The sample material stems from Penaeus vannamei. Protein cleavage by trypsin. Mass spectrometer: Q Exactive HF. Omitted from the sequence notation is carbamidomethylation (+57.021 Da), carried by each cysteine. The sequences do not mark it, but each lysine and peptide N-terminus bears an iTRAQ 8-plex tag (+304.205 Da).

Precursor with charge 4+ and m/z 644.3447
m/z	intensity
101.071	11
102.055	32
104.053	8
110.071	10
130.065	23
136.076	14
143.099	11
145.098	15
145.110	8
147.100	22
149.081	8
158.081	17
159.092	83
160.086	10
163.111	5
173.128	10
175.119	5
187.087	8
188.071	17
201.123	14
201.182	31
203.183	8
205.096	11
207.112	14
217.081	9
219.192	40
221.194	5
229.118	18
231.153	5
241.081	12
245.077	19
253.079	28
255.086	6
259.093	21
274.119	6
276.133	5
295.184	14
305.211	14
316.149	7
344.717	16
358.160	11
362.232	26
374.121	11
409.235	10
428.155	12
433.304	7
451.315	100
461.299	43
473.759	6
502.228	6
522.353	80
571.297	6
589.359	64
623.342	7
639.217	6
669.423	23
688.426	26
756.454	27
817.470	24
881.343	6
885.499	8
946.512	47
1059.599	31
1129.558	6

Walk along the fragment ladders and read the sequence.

The precursor at m/z 644.3447, charge 4+, has a neutral mass of 2573.350 Da.

y series (read from the C-terminus; start 19.018, water plus a proton):
y1 451.315: +432.297 = K(+304.21)
y2 522.353: +71.038 = A
y3 669.423: +147.070 = F
y4 756.454: +87.031 = S
y5 885.499: +129.045 = E
y7 1129.558: +244.059 = a gap that may be D + E (this step gives no order)
Subtract the last y ion from the whole peptide (MH+): 1444.80 = an unread stretch

We read the b series from the N-terminus, starting from a proton (1.007):
b1 362.232: +361.225 = G with the terminal +304.21
b2 461.299: +99.067 = V
b3 589.359: +128.060 = Q
b4 688.426: +99.067 = V
b5 817.470: +129.044 = E
b6 946.512: +129.042 = E
b7 1059.599: +113.087 = L/I

Joining the ladders at b 1059.599 and y 1129.558: 386.21 = an unread stretch

So far the sequence reads GVQVEEL<386.21><244.059>ESFAK, with masses in place of the unread parts. Leu and Ile weigh the same, so both are written L.

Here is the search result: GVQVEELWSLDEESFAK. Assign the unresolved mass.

The gap of 386.21 is WSL, calculated 386.195.
The gap of 244.059 is DE, calculated 244.070.
Whole peptide: calculated 2573.347 Da, measured 2573.350.

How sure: 0.99
Fragment matches: 101.071 -> imm(Q); 102.055 -> imm(E); 159.092 -> imm(W); 173.128 -> internal SL-28; 201.123 -> internal SL; 217.081 -> internal ES; 229.118 -> internal VE; 241.081 -> internal EE-18; 245.077 -> internal DE; 259.093 -> internal EE; 274.119 -> internal WS; 305.211 -> tag ion; 316.149 -> internal SLD; 358.160 -> internal VEE; 362.232 -> b1; 374.121 -> internal DEE; 433.304 -> a2; 451.315 -> y1; 461.299 -> b2; 502.228 -> internal WSLD; 522.353 -> y2; 589.359 -> b3; 669.423 -> y3; 688.426 -> b4; 756.454 -> y4; 817.470 -> b5; 885.499 -> y5; 946.512 -> b6; 1059.599 -> b7; 1129.558 -> y7